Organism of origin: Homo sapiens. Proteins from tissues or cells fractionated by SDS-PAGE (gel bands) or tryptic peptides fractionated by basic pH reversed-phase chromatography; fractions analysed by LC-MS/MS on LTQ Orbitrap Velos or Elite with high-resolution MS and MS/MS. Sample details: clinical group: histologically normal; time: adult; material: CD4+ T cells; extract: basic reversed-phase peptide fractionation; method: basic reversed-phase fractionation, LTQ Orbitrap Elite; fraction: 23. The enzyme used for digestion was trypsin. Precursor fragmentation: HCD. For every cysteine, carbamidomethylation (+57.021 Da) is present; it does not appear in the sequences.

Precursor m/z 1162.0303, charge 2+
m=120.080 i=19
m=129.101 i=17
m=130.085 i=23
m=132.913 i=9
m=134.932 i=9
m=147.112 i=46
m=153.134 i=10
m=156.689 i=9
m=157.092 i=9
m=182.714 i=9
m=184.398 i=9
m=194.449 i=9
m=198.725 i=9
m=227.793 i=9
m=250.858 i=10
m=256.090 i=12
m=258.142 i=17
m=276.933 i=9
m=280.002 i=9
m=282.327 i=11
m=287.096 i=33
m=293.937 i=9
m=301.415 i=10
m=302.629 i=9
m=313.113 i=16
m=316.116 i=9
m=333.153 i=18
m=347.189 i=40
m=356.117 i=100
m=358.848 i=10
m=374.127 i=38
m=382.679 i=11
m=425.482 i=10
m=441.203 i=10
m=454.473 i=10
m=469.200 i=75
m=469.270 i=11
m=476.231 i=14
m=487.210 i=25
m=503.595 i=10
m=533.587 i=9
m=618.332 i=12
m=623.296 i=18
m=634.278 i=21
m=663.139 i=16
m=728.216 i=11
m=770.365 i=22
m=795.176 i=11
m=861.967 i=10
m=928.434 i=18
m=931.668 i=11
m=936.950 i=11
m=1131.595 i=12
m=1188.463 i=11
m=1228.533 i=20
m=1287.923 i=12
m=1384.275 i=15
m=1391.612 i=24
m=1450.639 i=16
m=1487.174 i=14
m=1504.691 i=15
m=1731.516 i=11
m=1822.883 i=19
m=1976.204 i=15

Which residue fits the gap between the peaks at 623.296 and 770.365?
The gap amounts to 147.069; the matching residue is phenylalanine (F) at residue mass 147.068.

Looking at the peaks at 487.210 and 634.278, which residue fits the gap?
Measured gap 147.068 versus residue mass 147.068: a match to phenylalanine (F).

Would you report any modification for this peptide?
Yes, list carbamylation on the N-terminus.

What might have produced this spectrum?
#1 [+43.0058]-GGESIFGQLYGDQASFFEAEK (prob. 0.99)

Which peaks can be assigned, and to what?
120.080 = imm(F) | 129.101 = y1-H2O | 130.085 = y1-NH3 | 147.112 = y1 | 258.142 = y2-H2O | 287.096 = b3 | 333.153 = internal FGQ | 347.189 = y3 | 356.117 = b4-H2O | 374.127 = b4 | 469.200 = b5-H2O | 476.231 = y4 | 487.210 = b5 | 623.296 = y5 | 634.278 = b6 | 770.365 = y6 | 928.434 = y8 | 1228.533 = y11 | 1391.612 = y12 | 1504.691 = y13

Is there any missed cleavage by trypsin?
The peptide contains none.

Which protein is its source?
Peptidyl-prolyl cis-trans isomerase-like 4 (PPIL4, Q8WUA2), residues 62 to 82.